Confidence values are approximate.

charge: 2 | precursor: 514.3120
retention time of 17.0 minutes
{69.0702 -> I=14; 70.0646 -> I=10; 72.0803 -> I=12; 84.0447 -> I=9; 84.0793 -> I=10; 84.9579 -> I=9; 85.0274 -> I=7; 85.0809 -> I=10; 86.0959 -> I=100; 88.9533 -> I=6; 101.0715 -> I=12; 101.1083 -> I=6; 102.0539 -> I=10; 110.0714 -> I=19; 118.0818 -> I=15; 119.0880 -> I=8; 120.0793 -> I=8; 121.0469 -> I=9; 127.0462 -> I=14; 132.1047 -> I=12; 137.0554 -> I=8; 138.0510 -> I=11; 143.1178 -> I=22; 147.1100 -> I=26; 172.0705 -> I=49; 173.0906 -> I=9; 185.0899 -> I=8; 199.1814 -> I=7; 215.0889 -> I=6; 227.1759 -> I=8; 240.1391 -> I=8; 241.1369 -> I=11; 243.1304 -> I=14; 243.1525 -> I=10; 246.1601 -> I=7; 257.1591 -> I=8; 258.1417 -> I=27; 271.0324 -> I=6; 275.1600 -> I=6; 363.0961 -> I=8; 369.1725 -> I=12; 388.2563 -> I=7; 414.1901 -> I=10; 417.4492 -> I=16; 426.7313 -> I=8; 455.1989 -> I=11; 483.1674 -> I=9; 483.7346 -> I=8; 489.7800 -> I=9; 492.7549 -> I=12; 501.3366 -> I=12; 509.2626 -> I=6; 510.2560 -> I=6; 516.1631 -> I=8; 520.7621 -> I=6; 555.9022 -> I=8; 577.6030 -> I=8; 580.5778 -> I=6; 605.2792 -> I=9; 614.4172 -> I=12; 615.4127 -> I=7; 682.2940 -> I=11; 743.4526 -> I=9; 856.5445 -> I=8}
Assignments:
y1 +K 147.1100
y3 +LQ 388.2563
y4 +L 501.3366
y5 +I 614.4172
y6 +E 743.4526
y7 +L 856.5445
b2 +GN 172.0705
b4 +LE 414.1901
y2-NH3 258.1417
b5-H2O 509.2626
b5-NH3 510.2560
a3 257.1591
Imm-E-H2O 84.0447
Imm-K-NH3 84.0793
Imm-L/I 86.0959
Imm-Q 101.0715
Imm-E 102.0539
ID: GNLEILLQK, almost certain, 99%
Modifications: none
Theoretical neutral mass: 1026.6073 Da
Cleavages seen: 6 of 8
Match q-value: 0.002
Observed mass: 1026.609 Da
Order taken from the database: G1-N2, L7-Q8

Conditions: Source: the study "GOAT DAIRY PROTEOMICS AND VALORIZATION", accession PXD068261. Organism: Capra hircus. Recorded for this sample: strain: Murciano-Granadina; material: mature milk whey; time: full lactation; method: reversed-phase LC-MS/MS, positive mode, Q-TOF. For digestion, trypsin was used.